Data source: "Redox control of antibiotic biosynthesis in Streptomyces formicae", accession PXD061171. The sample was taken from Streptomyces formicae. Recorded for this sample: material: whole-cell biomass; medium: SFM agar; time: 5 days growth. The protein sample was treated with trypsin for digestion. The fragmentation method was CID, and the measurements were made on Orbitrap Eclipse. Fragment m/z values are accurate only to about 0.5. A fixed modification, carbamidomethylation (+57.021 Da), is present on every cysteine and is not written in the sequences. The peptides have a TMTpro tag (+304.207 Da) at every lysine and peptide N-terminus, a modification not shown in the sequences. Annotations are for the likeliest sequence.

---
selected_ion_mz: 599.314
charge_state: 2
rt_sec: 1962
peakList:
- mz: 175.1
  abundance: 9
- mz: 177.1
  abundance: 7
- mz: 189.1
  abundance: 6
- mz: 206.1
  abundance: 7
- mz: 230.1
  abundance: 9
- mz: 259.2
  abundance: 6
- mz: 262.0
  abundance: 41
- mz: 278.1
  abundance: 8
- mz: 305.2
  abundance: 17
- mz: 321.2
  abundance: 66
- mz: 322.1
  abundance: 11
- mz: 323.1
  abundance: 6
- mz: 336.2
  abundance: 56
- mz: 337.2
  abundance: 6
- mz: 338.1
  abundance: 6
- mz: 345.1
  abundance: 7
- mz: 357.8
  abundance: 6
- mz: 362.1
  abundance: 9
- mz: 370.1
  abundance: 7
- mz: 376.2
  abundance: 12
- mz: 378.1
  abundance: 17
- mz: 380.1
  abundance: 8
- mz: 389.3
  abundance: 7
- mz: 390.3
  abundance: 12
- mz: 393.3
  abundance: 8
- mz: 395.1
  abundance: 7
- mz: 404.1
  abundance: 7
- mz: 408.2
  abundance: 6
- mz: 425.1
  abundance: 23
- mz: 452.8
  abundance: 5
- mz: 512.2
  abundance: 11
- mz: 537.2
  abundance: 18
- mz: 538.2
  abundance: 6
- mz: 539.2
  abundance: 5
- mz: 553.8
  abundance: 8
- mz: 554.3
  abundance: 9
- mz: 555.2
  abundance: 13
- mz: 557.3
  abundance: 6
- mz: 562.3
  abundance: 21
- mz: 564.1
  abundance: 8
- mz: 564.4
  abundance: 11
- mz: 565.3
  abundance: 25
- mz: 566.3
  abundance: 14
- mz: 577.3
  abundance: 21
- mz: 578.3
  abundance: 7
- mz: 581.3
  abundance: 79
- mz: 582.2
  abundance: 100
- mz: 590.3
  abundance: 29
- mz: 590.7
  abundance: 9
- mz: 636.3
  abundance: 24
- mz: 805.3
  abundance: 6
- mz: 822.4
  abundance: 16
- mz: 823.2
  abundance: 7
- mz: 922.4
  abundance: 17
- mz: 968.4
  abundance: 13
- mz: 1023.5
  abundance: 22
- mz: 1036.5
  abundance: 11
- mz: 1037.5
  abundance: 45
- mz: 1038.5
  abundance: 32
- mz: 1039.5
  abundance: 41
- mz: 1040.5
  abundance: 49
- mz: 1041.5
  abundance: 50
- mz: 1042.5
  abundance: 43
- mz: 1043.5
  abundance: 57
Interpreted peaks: 590.3 = precursor-H2O++; 636.3 = y(5); 1023.5 = b(7); 562.3 = b(3); 922.4 = b(6); 822.4 = y(7); 376.2 = b(1); 175.1 = y(1); 259.2 = y(2)-NH3
Interpretation: AGECTVTR (probable)
Modifications: only the fixed ones | Chemical formula: C42[13C]7H85N13[15N]2O17S | Explained intensity: 13% | Bonds covered: 4 of 7 | Species: Streptomyces formicae | Neutral mass: 1196.613 Da